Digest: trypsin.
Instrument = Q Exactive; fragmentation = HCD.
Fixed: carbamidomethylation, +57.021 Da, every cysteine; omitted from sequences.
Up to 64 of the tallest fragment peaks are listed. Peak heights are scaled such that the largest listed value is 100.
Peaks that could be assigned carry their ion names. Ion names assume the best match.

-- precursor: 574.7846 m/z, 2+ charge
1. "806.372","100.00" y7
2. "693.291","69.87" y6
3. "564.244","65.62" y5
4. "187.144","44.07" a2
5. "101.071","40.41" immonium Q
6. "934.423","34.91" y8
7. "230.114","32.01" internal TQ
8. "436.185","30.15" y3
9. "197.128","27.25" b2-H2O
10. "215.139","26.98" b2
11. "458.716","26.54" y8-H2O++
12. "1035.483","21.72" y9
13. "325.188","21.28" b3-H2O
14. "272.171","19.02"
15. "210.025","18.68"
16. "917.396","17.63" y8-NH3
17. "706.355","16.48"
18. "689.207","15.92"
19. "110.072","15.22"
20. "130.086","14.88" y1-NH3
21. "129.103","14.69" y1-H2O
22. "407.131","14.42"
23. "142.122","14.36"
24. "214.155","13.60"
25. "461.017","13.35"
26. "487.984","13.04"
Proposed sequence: ITQLEGACEK
Confidence: confident
Runners-up: -
Mods: only the fixed ones
Calculated monoisotopic mass: 1147.5543 Da
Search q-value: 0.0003
Precursor neutral mass: 1147.555 Da